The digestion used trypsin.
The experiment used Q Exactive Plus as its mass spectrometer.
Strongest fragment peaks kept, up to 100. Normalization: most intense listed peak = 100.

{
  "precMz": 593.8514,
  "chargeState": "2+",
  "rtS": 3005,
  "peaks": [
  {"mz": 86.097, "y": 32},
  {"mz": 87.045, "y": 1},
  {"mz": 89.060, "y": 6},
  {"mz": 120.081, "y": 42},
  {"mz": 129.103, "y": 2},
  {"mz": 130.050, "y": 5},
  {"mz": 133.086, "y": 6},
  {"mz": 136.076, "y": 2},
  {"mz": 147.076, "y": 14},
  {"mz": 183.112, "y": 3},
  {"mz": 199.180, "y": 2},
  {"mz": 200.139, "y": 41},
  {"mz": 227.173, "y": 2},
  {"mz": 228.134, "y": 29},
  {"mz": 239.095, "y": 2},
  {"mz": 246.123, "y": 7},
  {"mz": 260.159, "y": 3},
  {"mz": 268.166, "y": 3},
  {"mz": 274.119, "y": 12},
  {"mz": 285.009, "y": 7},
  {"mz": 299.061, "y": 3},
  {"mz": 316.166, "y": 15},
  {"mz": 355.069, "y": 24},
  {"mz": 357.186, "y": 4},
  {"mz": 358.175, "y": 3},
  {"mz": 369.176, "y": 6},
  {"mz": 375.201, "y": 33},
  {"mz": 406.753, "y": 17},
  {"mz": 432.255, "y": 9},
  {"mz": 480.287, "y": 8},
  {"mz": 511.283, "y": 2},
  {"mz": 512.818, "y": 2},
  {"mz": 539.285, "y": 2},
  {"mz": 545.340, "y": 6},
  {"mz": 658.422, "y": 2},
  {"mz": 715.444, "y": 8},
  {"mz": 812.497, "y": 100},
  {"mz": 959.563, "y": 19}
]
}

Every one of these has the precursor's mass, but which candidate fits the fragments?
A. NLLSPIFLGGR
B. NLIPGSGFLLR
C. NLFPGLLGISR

It is C, NLFPGLLGISR. A count of matched b and y ions gives 3 for A, 3 for B and 10 for C.

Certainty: 99%
Fragment ions: 86.10 (Imm-L/I); 120.08 (Imm-F); 199.18 (int LL-CO); 200.14 (a2); 227.17 (int LL); 228.13 (b2); 268.17 (int PGL); 358.18 (b3-NH3); 375.20 (b3); 406.75 (y8²⁺); 432.26 (y4); 480.29 (y9²⁺); 545.34 (y5); 658.42 (y6); 715.44 (y7); 812.50 (y8); 959.56 (y9)